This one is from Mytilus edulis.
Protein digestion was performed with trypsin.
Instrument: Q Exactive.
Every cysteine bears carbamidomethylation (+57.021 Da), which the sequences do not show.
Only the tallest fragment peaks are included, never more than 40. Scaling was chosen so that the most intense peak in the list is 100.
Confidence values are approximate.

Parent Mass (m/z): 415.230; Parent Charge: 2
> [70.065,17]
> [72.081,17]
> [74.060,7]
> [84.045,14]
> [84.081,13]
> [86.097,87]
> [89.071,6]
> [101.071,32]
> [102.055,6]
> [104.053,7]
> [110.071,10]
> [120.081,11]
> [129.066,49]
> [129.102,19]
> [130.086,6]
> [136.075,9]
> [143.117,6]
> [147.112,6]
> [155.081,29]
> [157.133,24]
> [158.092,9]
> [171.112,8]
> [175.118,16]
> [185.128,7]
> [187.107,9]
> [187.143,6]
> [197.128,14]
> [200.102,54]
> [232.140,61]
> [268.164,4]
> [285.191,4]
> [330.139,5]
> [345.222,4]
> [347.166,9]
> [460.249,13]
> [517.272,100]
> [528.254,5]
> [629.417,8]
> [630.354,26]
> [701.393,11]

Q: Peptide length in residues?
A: The peptide has 9 residues.

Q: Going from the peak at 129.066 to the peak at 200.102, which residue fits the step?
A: For a gap of 71.036, the match is alanine (A), with residue mass 71.037.

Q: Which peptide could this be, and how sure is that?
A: GAALGLDGR
ID confidence: very high, 99%
Competing matches: none

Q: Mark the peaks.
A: 86.097: imm. L/I, 101.071: a2, 129.066: b2, 143.117: internal LG-28, 157.133: internal AL-28, 158.092: y1-17, 171.112: internal LG, 175.118: y1, 185.128: internal AL, 200.102: b3, 232.140: y2, 330.139: y3-17, 347.166: y3, 460.249: y4, 517.272: y5, 630.354: y6, 701.393: y7

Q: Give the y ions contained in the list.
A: y1, y2, y3, y4, y5, y6 and y7.